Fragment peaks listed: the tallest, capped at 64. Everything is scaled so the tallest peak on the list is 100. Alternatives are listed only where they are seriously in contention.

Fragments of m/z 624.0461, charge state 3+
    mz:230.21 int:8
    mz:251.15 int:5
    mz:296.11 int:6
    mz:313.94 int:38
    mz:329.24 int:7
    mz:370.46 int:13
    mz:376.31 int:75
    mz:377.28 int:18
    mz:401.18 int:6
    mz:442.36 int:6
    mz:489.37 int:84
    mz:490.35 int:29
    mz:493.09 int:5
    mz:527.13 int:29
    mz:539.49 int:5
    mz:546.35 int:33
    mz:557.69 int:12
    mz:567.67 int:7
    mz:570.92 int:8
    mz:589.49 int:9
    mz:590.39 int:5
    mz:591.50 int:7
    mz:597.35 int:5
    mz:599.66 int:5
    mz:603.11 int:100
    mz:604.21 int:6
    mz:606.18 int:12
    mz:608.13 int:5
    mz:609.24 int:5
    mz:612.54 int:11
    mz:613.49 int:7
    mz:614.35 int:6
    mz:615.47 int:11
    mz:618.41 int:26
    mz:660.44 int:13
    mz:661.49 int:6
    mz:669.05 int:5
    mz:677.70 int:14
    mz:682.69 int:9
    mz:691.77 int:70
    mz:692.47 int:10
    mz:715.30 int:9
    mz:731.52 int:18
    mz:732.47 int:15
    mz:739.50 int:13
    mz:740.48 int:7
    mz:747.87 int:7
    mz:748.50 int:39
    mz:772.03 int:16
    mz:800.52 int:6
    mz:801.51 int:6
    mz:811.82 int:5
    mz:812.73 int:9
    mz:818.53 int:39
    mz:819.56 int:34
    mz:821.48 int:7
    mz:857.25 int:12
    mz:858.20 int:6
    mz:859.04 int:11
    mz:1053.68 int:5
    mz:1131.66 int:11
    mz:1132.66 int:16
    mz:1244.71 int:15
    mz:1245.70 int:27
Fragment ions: y1 = 376.31, y2 = 489.37, y3++ = 313.94, y4 = 739.50, y4++ = 370.46, y7++ = 527.13, y9++ = 606.18, y11++ = 715.30, b1 = 329.24, b2 = 442.36, b3 = 589.49, b4 = 660.44, b5 = 731.52, b6 = 818.53, b9 = 1131.66, b10 = 1244.71, b11++ = 691.77, b12++ = 747.87, b6-H2O = 800.52, b11-H2O++ = 682.69, prec-H2O+++ = 618.41, y1 M+1 = 377.28, y2 M+1 = 490.35, b4 M+1 = 661.49, y4 M+1 = 740.48
Ranked matches:
1. [TMT6plex]-VLFAASPSELHLK[TMT6plex] (prob. 99%)
Modifications: a TMT 6/10/11-plex tag on the N-terminus and a TMT 6/10/11-plex tag on K13; Calculated mass: 1869.1130 Da; Share of listed intensity explained: 53%; Bonds covered: 10 of 12; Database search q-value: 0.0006; Protein match: RNA 3'-terminal phosphate cyclase (RTCA, O00442); Location: 110-122; Specificity: one end was not made by the enzyme; Stretches of unproven order: P7-E9

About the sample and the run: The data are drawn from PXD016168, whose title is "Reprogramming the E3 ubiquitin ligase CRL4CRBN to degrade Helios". This sample is of Homo sapiens origin. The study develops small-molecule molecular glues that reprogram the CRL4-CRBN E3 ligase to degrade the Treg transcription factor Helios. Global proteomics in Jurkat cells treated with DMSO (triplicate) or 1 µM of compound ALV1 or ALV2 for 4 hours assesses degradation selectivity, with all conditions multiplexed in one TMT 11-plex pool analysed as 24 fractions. Sample details: run type: fraction series; strain: Jurkat; material: cells; health: T-cell acute lymphoblastic leukemia cell line; time: 4 hours; tmt channels: vehicle (DMSO) x3, ALV1 1 µM, ALV2 1 µM; fraction: 7. Proteins were subjected to digestion with trypsin. Peptides were fragmented with CID and the spectra were recorded on Orbitrap Fusion Lumos. Low-resolution MS/MS; allow 0.5 m/z on fragment masses.